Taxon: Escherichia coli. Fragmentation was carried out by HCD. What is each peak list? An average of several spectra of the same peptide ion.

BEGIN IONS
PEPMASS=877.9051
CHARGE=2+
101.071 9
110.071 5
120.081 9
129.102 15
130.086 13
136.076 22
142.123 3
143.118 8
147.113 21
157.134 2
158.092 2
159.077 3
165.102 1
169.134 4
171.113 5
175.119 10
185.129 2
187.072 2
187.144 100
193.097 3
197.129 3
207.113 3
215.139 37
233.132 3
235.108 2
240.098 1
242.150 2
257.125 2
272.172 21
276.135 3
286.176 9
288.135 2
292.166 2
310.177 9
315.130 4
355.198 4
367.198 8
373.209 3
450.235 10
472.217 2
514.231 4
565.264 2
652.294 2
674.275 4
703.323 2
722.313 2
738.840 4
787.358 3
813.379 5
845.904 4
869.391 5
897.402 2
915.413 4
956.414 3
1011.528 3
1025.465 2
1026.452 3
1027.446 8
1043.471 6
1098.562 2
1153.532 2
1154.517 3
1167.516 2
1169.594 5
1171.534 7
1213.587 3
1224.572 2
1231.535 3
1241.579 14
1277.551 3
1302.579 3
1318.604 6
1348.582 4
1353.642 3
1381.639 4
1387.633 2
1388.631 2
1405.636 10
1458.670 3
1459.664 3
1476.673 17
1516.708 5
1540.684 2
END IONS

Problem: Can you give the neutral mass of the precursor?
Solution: 1753.796 Da, i.e. (m/z − 1.00728) × 2.

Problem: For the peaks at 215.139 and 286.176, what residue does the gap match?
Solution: Gap: 71.037 | Match: alanine (A) | Residue mass: 71.037

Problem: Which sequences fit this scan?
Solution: TIASFQQQLSDM[+15.9949]GYK plus a sodium ion in place of a proton (+21.982 Da), site not determined (99%)

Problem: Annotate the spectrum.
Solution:
immonium Q: 101.071
immonium F: 120.081
y1-18: 129.102
y1-17: 130.086
immonium Y: 136.076
y1: 147.113
int(IA-28): 157.134
int(AS): 159.077
int(IA): 185.129
a2: 187.144
b2-18: 197.129
int(SF-28): 207.113
b2: 215.139
int(SF): 235.108
int(QL): 242.150
int(QQ): 257.125
int(FQ): 276.135
b3: 286.176
y2-18: 292.166
y2: 310.177
b4-18: 355.198
y3: 367.198
b4: 373.209
y4-64: 450.235
y4: 514.231
y6-64: 674.275
y7-64: 787.358
prec-64^2: 845.904
prec-17^2: 869.391
y8-64: 915.413
y9-64: 1043.471
y10-64: 1171.534
a11: 1213.587
b11: 1241.579
y11-64: 1318.604
b13-64: 1381.639
y12-64: 1405.636
y13-64: 1476.673
y13: 1540.684

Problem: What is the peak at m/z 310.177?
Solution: At m/z 310.177: y2, corresponding to the last 2 residues (YK), charge 1+.

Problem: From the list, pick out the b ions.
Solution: b2, b3, b4 and b11.

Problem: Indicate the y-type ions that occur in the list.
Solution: y1, y2, y3, y4 and y13.